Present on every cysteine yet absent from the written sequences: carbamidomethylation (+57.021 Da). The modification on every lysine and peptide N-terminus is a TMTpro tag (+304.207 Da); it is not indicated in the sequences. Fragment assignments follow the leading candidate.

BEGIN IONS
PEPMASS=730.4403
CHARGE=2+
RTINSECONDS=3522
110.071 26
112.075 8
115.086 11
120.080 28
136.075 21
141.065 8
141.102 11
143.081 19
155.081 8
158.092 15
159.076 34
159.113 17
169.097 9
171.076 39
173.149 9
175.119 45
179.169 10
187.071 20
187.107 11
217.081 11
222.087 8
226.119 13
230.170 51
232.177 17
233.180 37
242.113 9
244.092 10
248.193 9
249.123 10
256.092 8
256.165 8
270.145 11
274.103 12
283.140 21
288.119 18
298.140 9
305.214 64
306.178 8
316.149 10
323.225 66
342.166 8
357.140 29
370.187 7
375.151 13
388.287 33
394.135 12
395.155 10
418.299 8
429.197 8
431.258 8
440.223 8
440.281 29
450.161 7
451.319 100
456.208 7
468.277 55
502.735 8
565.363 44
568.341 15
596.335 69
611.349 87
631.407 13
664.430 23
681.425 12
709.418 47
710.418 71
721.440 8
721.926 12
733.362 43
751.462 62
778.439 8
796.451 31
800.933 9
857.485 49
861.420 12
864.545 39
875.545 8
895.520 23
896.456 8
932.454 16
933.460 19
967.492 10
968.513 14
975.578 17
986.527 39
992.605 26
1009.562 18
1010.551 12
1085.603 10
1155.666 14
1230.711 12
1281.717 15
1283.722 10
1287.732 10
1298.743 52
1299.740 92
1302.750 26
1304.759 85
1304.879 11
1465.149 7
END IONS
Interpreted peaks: 451.319 -> y1, 596.335 -> b2, 305.214 -> intact tag, 751.462 -> y4, 468.277 -> b1, 709.418 -> b3, 565.363 -> y2, 864.545 -> y5, 796.451 -> b4, 440.281 -> a1, 992.605 -> y6, 664.430 -> y3, 895.520 -> b5, 136.075 -> immonium Y, 1009.562 -> b6, 975.578 -> y6-NH3, 568.341 -> a2, 721.926 -> precursor-NH3++, 681.425 -> a3, 778.439 -> b4-H2O, 721.440 -> precursor-H2O++
Best hit: YQISVNK
Conf.: 0.99
Modified residues: only the fixed ones
Molecular formula: C54[13C]14H112N12[15N]4O18
Monoisotopic mass: 1458.8692 Da
Precursor mass error: -2.1 ppm
Share of listed intensity explained: 31%
Observed mass: 1458.866 Da

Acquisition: The sample was prepared from Homo sapiens. Protease for the digest: trypsin. Instrument: Orbitrap Exploris 480, HCD.